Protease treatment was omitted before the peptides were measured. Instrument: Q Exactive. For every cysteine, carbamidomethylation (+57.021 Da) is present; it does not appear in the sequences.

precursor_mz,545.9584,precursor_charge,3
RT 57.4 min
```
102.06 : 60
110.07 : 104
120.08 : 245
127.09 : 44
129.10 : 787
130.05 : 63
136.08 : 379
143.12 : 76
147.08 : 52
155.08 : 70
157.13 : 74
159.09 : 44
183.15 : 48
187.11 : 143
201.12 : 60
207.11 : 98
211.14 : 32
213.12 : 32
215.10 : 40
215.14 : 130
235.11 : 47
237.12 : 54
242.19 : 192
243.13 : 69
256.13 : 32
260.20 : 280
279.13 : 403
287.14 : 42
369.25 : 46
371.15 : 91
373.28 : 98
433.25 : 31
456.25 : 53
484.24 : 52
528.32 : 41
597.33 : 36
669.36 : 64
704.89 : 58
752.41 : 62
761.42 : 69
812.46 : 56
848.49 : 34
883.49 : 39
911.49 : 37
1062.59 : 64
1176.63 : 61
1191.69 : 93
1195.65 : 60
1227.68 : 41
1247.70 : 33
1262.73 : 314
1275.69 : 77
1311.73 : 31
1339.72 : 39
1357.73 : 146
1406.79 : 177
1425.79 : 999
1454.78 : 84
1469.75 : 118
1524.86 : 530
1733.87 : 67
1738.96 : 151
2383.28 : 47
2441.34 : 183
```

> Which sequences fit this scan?
PGTDLLKLKDFEPY 99%

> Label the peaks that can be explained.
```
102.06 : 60 [imm(E)]
110.07 : 104 [none]
120.08 : 245 [imm(F)]
127.09 : 44 [a2]
129.10 : 787 [none]
130.05 : 63 [none]
136.08 : 379 [imm(Y)]
143.12 : 76 [none]
147.08 : 52 [none]
155.08 : 70 [b2]
157.13 : 74 [none]
159.09 : 44 [none]
183.15 : 48 [none]
187.11 : 143 [none]
201.12 : 60 [none]
207.11 : 98 [none]
211.14 : 32 [none]
213.12 : 32 [none]
215.10 : 40 [none]
215.14 : 130 [none]
235.11 : 47 [none]
237.12 : 54 [none]
242.19 : 192 [none]
243.13 : 69 [none]
256.13 : 32 [b3]
260.20 : 280 [none]
279.13 : 403 [y2]
287.14 : 42 [none]
369.25 : 46 [none]
371.15 : 91 [b4]
373.28 : 98 [none]
433.25 : 31 [none]
456.25 : 53 [a5]
484.24 : 52 [b5]
528.32 : 41 [none]
597.33 : 36 [b6]
669.36 : 64 [none]
704.89 : 58 [none]
752.41 : 62 [none]
761.42 : 69 [none]
812.46 : 56 [none]
848.49 : 34 [none]
883.49 : 39 [none]
911.49 : 37 [none]
1062.59 : 64 [none]
1176.63 : 61 [none]
1191.69 : 93 [none]
1195.65 : 60 [none]
1227.68 : 41 [none]
1247.70 : 33 [y10-H2O]
1262.73 : 314 [none]
1275.69 : 77 [none]
1311.73 : 31 [none]
1339.72 : 39 [b12-H2O]
1357.73 : 146 [b12]
1406.79 : 177 [none]
1425.79 : 999 [none]
1454.78 : 84 [b13]
1469.75 : 118 [none]
1524.86 : 530 [none]
1733.87 : 67 [none]
1738.96 : 151 [none]
2383.28 : 47 [none]
2441.34 : 183 [none]
```

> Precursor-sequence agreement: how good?
The calculated m/z equals 545.9591; accordingly, the error equals -1.3 ppm.

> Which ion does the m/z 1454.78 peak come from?
For m/z 1454.78, the assignment is b13: the first 13 residues (PGTDLLKLKDFEP), charge 1+.